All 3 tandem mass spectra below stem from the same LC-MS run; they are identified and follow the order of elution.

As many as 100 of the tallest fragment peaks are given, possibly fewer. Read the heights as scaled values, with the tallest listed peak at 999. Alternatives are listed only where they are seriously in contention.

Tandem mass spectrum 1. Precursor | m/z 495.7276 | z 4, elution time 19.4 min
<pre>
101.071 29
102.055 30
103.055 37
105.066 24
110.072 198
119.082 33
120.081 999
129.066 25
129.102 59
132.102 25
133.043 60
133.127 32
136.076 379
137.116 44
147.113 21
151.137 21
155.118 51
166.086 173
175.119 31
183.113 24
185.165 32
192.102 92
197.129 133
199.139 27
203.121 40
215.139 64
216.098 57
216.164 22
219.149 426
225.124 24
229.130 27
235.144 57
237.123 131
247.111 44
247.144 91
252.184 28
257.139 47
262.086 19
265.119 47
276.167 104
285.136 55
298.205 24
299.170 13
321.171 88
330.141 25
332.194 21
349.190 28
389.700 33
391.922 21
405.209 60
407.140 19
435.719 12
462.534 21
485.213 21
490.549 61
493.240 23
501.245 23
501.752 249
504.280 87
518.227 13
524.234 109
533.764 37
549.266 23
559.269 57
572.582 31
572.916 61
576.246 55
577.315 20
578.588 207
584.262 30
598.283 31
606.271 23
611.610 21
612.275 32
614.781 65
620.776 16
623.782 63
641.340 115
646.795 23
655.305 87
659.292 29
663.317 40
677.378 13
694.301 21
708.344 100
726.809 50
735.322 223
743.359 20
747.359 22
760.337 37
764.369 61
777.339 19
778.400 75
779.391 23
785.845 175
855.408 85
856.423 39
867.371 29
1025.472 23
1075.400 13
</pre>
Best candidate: FVYTC[Carbamidomethyl]NEC[Carbamidomethyl]KHHVETR (0.99)
Matched intensity: 59% | Order not shown by the fragments: C8-K9
Ions assigned: y1 (175.119); y2 (276.167); y3 (405.209); y4 (504.280); y5 (641.340); y5(2+) (321.171); y6 (778.400); y6(2+) (389.700); y8(2+) (533.764); y9(2+) (598.283); y10(2+) (655.305); y11(2+) (735.322); y11(3+) (490.549); y12(2+) (785.845); y12(3+) (524.234); y13(2+) (867.371); y13(3+) (578.588); y14(3+) (611.610); b2 (247.144); y10-NH3(2+) (646.795); y11-NH3(2+) (726.809); y12-NH3(2+) (777.339); b2-H2O (229.130); b4-H2O (493.240); a2 (219.149); int YT-CO (237.123); int TC[Carbamidomethyl] (262.086); int YT (265.119); imm E (102.055); imm H (110.072); imm F (120.081); imm C(cam) (133.043); imm Y (136.076)

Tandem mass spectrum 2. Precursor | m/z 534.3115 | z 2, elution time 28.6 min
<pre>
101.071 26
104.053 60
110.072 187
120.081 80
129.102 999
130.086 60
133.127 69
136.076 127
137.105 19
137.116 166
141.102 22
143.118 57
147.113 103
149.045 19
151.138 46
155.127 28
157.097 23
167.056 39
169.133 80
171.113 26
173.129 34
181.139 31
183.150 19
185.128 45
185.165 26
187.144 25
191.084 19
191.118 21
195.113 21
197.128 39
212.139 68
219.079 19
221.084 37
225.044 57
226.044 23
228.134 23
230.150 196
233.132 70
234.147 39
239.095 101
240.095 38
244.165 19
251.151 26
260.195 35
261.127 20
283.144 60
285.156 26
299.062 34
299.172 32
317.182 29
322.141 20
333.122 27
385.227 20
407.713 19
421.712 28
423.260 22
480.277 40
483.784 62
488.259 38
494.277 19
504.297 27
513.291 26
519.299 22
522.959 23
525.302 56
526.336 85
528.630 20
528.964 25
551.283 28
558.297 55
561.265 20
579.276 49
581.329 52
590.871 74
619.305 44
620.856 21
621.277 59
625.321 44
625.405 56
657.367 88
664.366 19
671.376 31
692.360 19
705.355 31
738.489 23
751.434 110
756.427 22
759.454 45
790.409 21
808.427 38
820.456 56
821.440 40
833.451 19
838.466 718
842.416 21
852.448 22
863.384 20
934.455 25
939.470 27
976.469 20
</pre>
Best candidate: TKSGLTGYIK (0.99)
Matched intensity: 48% | Order not shown by the fragments: G4-L5
Ions assigned: y1 (147.113); y2 (260.195); y3 (423.260); y4 (480.277); y5 (581.329); y7 (751.434); y8 (838.466); y9(2+) (483.784); b2 (230.150); b3 (317.182); b8 (808.427); y1-H2O (129.102); y1-NH3 (130.086); y8-H2O (820.456); y8-NH3 (821.440); b2-H2O (212.139); b3-H2O (299.172); b8-H2O (790.409); prec-H2O(2+) (525.302); int TGY (322.141); imm Y (136.076)

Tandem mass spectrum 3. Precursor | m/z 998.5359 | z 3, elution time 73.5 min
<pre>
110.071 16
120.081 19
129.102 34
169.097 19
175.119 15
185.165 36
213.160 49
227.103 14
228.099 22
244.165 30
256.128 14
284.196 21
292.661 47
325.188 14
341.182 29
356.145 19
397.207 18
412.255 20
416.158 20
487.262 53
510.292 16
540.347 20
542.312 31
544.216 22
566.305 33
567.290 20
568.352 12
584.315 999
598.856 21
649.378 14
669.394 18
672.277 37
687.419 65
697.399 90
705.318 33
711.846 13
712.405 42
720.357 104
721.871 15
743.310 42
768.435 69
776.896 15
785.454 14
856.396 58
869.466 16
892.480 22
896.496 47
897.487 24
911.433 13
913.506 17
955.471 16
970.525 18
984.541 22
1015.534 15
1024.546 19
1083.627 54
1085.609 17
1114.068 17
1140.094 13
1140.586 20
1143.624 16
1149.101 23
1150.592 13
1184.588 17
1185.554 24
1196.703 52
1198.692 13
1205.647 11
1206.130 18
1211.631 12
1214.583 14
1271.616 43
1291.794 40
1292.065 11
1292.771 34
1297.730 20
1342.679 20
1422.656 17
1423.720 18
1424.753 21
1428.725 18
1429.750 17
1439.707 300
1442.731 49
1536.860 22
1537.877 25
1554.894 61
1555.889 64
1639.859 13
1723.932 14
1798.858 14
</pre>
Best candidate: VLAQKFPEGLITGSLPASC[Carbamidomethyl]QQALPPGSAR (0.99)
Matched intensity: 74% | Order not shown by the fragments: V1-L2, P7-E8, G13-S14, P16-A17, P25-A28
Ions assigned: y1 (175.119); y5 (487.262); y6 (584.315); y6(2+) (292.661); y7 (697.399); y8 (768.435); y9 (896.496); y10 (1024.546); y11 (1184.588); y12 (1271.616); y14 (1439.707); y14(2+) (720.357); y15(2+) (776.896); b2 (213.160); b3 (284.196); b4 (412.255); b5 (540.347); b6 (687.419); b8 (913.506); b9 (970.525); b10 (1083.627); b10(2+) (542.312); b11 (1196.703); b11(2+) (598.856); b12(2+) (649.378); b15 (1554.894); b22(2+) (1149.101); b23(2+) (1205.647); y6-H2O (566.305); y6-NH3 (567.290); y14-NH3(2+) (711.846); b14-H2O(2+) (712.405); b15-NH3 (1537.877); b22-H2O(2+) (1140.094); b22-NH3(2+) (1140.586); a2 (185.165); int PA (169.097); int PE (227.103); int PAS (256.128); int PEGL (397.207); int PASC[Carbamidomethyl] (416.158); int PEGLI (510.292); int PASC[Carbamidomethyl]Q (544.216); int PASC[Carbamidomethyl]QQ (672.277); imm F (120.081); b15 M+1 (1555.889)

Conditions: Species of origin: Homo sapiens. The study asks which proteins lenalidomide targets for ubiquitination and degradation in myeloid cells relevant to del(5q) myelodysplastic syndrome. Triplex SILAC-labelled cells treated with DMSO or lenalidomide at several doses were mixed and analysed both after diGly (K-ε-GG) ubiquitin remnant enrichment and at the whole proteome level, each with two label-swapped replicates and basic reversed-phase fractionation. Digestion of the proteins employed trypsin. Ions fragmented via HCD.